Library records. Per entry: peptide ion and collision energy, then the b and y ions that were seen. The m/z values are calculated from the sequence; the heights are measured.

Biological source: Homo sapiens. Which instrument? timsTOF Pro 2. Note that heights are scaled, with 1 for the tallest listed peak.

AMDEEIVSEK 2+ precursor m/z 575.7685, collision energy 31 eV
276.155,0.15 = y2
318.112,0.07 = b3
363.187,0.08 = y3
462.256,0.40 = y4
575.340,0.17 = y5
576.197,0.31 = b5
689.281,0.13 = b6
704.383,0.25 = y6
833.425,0.17 = y7
948.452,1.00 = y8
1079.493,0.14 = y9

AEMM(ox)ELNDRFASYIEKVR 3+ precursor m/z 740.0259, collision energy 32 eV
322.708,0.47 = y5^2+
479.163,0.17 = b4
531.325,0.47 = y4
553.734,0.69 = b9^2+
608.205,0.47 = b5
627.268,0.25 = b10^2+
634.859,0.67 = y10^2+
644.409,0.45 = y5
692.373,0.70 = y11^2+
706.303,0.52 = b12^2+
721.290,0.40 = b6
749.394,0.67 = y12^2+
787.834,0.80 = b13^2+
805.936,0.67 = y13^2+
807.472,0.50 = y6
870.457,0.70 = y14^2+
894.504,0.19 = y7
908.898,0.18 = b15^2+
943.975,0.56 = y15^2+
950.359,0.50 = b8
965.541,0.21 = y8
1009.495,1.00 = y16^2+
1022.479,0.77 = b17^2+
1106.460,0.75 = b9
1112.610,0.19 = y9
1411.598,0.34 = b12

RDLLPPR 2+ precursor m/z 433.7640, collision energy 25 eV
369.224,1.00 = y3
385.219,0.25 = b3
482.309,0.76 = y4
498.303,0.30 = b4
595.356,0.23 = b5
595.393,0.50 = y5
692.409,0.06 = b6

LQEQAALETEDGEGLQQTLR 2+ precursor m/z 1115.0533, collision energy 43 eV
499.251,0.18 = b4
517.309,0.19 = y4
570.288,0.29 = b5
641.325,0.48 = b6
645.368,0.27 = y5
754.409,0.33 = b7
758.452,0.26 = y6
815.473,0.36 = y7
883.452,0.23 = b8
984.500,0.12 = b9
1001.537,0.24 = y9
1113.542,0.14 = b10
1116.564,1.00 = y10
1245.607,0.10 = y11
1346.655,0.05 = y12
1475.697,0.16 = y13
1588.781,0.28 = y14

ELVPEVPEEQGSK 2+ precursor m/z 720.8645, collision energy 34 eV
243.134,0.49 = b2
342.202,0.27 = b3
419.225,0.13 = y4
439.255,0.20 = b4
548.267,0.42 = y5
568.298,0.33 = b5
667.366,0.27 = b6
677.310,0.24 = y6
764.419,0.04 = b7
774.363,0.73 = y7
873.431,0.29 = y8
1002.474,0.34 = y9
1099.527,1.00 = y10
1198.595,0.13 = y11

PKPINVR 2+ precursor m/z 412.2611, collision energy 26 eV
226.155,0.05 = b2
274.187,0.05 = y2
388.230,0.08 = y3
436.292,0.04 = b4
501.314,0.06 = y4
598.367,1.00 = y5
649.403,0.02 = b6
726.462,0.08 = y6

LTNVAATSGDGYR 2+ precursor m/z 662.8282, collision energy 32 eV
329.182,0.30 = b3
395.204,0.43 = y3
428.250,0.32 = b4
499.287,0.21 = b5
570.325,0.31 = b6
654.284,0.24 = y6
671.372,0.22 = b7
755.332,0.40 = y7
826.369,0.73 = y8
897.406,1.00 = y9
930.453,0.20 = b10
996.474,0.12 = y10
1110.517,0.27 = y11

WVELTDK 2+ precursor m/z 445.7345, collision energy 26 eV
262.140,0.16 = y2
286.155,0.14 = b2
363.187,0.24 = y3
415.198,0.13 = b3
476.271,0.19 = y4
605.314,0.73 = y5
704.383,1.00 = y6
744.356,0.12 = b6